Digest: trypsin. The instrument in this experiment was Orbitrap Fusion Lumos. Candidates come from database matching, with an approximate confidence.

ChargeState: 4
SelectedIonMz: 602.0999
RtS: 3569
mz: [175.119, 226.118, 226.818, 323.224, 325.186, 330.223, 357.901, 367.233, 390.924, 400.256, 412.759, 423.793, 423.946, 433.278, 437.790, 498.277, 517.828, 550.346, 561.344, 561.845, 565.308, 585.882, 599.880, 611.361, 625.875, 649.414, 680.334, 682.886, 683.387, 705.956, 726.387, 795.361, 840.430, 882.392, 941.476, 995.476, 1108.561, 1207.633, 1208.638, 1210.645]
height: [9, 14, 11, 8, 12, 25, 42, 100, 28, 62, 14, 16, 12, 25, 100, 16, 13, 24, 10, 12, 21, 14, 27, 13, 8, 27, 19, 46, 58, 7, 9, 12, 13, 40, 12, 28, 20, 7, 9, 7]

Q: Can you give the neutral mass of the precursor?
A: Neutral mass: 2404.370 Da; formula: (m/z − 1.00728) × 4.

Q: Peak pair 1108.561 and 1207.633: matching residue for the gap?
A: gap=99.072; residue=valine (V); residue mass=99.068

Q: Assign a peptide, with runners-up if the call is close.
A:
1) [+304.2071]-K[+304.2071]HPQVVIISDDIYNR (very strong)

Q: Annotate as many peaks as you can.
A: 175.12 [y1], 226.12 [PQ internal], 325.19 [PQV internal], 367.23 [b4+++], 400.26 [b5+++], 433.28 [b6+++], 437.79 [b2++], 550.35 [b4++], 565.31 [y4], 599.88 [b5++], 649.41 [b6++], 680.33 [y5], 705.96 [b7++], 795.36 [y6], 882.39 [y7], 995.48 [y8], 1108.56 [y9], 1207.63 [y10], 1208.64 [y10 M+1]